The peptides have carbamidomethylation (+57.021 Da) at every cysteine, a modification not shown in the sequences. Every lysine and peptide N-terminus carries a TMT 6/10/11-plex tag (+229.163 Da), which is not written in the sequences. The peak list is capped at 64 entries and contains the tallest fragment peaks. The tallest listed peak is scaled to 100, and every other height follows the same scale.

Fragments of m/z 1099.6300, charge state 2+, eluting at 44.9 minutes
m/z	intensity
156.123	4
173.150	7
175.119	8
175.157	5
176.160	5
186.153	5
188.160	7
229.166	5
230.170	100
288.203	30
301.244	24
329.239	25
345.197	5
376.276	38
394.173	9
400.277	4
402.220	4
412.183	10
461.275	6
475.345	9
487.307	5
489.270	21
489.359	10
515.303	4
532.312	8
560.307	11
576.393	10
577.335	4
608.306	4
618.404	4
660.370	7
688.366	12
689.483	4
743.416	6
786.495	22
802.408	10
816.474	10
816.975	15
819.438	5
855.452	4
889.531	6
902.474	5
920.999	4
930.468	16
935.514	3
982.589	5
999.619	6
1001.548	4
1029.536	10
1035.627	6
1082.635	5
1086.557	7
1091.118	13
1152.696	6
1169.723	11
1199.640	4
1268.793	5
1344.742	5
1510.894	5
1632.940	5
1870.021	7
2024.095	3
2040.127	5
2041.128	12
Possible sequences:
1. VCAQNQVGIGRPAELK (confidence 0.99)
Modified residues: only the fixed ones | Elemental formula: C89[13C]8H166N26[15N]2O27S | Calculated mass: 2197.2407 Da | Error: +2.2 ppm | Share of listed intensity explained: 64% | Backbone bonds with an ion: 13 of 15 | Organism: Mus musculus | Precursor neutral mass: 2197.245 Da
Annotation: 376.28 (y1); 489.36 (y2); 618.40 (y3); 786.50 (y5); 999.62 (y7); 1169.72 (y9); 1268.79 (y10); 1510.89 (y12); 1870.02 (y15); 935.51 (y15 2+); 329.24 (b1); 489.27 (b2); 560.31 (b3); 688.37 (b4); 802.41 (b5); 930.47 (b6); 1029.54 (b7); 1086.56 (b8); 1199.64 (b9); 855.45 (b14 2+); 982.59 (y7-NH3); 1152.70 (y9-NH3); 301.24 (a1); 461.28 (a2); 532.31 (a3); 660.37 (a4); 902.47 (a6); 1001.55 (a7); 1091.12 (precursor-NH3 2+); 230.17 (tag ion)

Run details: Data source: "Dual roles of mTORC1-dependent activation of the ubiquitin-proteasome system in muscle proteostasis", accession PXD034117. Species sampled: Mus musculus. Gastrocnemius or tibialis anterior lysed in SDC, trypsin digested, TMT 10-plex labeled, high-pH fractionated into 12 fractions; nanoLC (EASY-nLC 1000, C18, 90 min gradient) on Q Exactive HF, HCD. Digestion was done with trypsin. MS used: Q Exactive HF.